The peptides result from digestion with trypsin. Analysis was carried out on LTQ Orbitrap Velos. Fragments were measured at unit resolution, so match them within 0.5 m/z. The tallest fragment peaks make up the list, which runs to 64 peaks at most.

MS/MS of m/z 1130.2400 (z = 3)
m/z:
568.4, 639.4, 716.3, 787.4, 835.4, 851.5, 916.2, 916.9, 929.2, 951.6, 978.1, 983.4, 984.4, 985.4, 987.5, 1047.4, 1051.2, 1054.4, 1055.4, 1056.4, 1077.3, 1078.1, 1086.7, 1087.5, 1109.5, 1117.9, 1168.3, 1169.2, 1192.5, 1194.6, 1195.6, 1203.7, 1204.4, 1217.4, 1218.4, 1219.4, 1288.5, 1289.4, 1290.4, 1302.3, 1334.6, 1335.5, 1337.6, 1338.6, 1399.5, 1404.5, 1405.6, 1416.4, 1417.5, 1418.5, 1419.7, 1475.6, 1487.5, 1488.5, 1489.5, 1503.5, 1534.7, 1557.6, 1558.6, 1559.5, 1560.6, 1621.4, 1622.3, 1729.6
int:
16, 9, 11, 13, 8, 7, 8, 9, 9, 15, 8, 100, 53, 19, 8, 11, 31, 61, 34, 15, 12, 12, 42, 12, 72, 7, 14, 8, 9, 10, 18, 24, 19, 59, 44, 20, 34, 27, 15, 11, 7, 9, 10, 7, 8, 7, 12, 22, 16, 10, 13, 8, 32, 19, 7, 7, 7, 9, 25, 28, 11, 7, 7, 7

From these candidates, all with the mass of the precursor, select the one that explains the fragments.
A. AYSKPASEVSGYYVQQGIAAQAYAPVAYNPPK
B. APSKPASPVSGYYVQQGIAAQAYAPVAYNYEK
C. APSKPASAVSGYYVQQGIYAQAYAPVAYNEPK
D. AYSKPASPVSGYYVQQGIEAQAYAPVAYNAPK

Selected: B, APSKPASPVSGYYVQQGIAAQAYAPVAYNYEK.

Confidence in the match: 0.90
Ions assigned:
787.4,y6
835.4,b9
916.2,b18^2
929.2,y17^2
951.6,b19^2
978.1,b20-H2O^2
983.4,y8
984.4,y8 M+1
987.5,b20^2
1051.2,b21^2
1054.4,y9
1055.4,y9 M+1
1086.7,b22^2
1168.3,b23^2
1194.6,b24-H2O^2
1203.7,b24^2
1217.4,y10
1218.4,y10 M+1
1288.5,y11
1289.4,y11 M+1
1337.6,b27^2
1399.5,y12-NH3
1404.5,b14
1416.4,y12
1417.5,y12 M+1
1475.6,b29^2
1487.5,y13
1488.5,y13 M+1
1503.5,y28^2
1557.6,b30^2
1558.6,y14
1559.5,y14 M+1